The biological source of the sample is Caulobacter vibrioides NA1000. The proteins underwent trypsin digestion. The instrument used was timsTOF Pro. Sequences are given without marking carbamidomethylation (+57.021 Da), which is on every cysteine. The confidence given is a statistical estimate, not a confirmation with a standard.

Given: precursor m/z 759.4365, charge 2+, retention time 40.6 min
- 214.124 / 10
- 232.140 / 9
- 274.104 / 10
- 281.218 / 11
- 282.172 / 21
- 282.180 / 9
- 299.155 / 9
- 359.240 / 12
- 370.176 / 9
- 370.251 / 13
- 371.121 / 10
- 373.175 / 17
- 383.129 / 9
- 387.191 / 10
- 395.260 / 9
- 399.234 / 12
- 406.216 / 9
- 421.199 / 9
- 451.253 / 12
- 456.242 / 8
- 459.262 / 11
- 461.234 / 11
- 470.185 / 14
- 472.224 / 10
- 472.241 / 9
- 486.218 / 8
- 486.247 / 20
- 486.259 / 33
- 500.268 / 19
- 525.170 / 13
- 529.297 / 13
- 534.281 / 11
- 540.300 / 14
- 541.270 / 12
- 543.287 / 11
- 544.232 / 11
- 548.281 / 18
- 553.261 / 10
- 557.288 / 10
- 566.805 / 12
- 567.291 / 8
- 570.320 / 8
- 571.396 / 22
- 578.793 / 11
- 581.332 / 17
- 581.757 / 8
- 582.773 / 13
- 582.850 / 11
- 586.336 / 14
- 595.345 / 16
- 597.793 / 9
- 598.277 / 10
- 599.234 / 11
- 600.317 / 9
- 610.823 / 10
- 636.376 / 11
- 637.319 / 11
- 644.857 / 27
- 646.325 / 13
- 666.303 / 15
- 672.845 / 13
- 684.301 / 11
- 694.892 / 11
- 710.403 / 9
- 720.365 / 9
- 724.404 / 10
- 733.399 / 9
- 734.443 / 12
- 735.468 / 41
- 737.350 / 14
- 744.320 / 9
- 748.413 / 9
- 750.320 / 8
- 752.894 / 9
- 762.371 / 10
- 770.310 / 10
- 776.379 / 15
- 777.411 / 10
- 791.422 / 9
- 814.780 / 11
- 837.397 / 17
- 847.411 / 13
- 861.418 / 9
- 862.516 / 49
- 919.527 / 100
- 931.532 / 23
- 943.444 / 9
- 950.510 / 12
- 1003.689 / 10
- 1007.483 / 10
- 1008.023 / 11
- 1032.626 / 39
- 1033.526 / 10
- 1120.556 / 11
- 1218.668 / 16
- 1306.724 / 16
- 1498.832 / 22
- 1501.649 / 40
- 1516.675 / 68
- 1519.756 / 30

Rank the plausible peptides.
VLSGEIGQYIVIAR [near certain]

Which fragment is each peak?
359.24 → y_3
571.40 → y_5
734.44 → y_6
862.52 → y_7
919.53 → y_8
1032.63 → y_9
581.33 → y_10++
1218.67 → y_11
486.26 → b_5
644.86 → y_12-NH3++
282.18 → b_3-H2O
274.10 → internal SGE

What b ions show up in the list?
b5.

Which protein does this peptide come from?
Alpha-glucosidase (CCNA_00838, A0A0H3C6M8), residues 569 to 582.

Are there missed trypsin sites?
Missed cleavages: none.